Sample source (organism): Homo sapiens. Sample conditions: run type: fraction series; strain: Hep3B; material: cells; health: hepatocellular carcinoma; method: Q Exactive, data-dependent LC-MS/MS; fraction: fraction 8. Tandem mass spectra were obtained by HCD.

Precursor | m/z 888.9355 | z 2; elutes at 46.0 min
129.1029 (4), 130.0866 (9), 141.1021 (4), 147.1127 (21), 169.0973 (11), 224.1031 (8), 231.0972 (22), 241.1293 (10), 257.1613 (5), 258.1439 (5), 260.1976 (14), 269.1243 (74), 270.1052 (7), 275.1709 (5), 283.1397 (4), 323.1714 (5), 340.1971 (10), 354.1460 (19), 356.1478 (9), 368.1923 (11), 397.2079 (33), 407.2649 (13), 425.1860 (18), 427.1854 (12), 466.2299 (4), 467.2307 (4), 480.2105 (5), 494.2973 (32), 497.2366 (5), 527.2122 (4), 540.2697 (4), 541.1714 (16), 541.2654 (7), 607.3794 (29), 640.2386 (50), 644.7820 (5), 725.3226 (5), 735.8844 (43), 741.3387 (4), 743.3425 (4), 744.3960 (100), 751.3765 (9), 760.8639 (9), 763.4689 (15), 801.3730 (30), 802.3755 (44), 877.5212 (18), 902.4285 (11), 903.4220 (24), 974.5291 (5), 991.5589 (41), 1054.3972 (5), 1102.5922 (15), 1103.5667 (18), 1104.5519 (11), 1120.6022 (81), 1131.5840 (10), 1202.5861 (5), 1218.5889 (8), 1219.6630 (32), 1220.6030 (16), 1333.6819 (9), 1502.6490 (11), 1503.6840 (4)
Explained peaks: 744.3960 = y14(2+), 1120.6022 = y10, 269.1243 = internal-PGN, 640.2386 = b6-NH3, 735.8844 = y14-NH3(2+), 991.5589 = y9, 1219.6630 = y11, 494.2973 = y4, 607.3794 = y5, 147.1127 = y1, 877.5212 = y8, 1103.5667 = y10-NH3, 541.1714 = b5-NH3, 763.4689 = y7, 1102.5922 = y10-H2O, 260.1976 = y2, 407.2649 = y3, 368.1923 = internal-PGNV, 130.0866 = y1-NH3, 497.2366 = internal-PGNVE, 1054.3972 = b10-NH3, 974.5291 = y9-NH3, 129.1029 = y1-H2O
Sequence: C[Carbamidomethyl]EPGNVENNGVLSFIK
Posterior probability: 99%
Calculated mass: 1775.8512 Da
Mass error: +2.9 ppm
Explained intensity: 60%
Bonds covered: 11 of 15
Measured neutral mass: 1775.856 Da